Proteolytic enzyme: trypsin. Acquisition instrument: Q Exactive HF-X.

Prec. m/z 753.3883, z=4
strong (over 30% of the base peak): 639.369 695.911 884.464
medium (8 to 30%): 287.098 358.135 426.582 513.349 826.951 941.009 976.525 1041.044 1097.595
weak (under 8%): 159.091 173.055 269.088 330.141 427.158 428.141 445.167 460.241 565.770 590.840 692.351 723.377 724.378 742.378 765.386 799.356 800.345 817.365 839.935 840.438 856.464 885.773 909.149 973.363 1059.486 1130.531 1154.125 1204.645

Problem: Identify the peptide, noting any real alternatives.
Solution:
#1 DGNASGTTLLEALDC[+45.9877]ILPPTRPTDKPLR | 0.99

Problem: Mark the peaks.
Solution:
173.055,b2
269.088,b3-H2O
287.098,b3
330.141,a4
358.135,b4
426.582,y11+++
427.158,b5-H2O
428.141,b5-NH3
445.167,b5
513.349,y4
590.840,y10++
639.369,y11++
695.911,y12++
799.356,b9-H2O
800.345,b9-NH3
817.365,b9
826.951,y14++
884.464,y15++
941.009,y16++
976.525,y17++
1041.044,y18++
1059.486,b11
1097.595,y19++
1130.531,b12
1154.125,y20++
1204.645,y21++

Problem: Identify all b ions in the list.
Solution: b2, b3, b4, b5, b9, b11 and b12.

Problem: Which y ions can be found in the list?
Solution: y4, y10, y11, y12, y14, y15, y16, y17, y18, y19, y20 and y21.

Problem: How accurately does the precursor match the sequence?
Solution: -0.7 ppm, based on a calculated m/z of 753.3889.

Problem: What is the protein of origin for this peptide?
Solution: Elongation factor 1-alpha 1 (EEF1A1, P68104), residues 220 to 247; number of other genes with the same peptide: 1.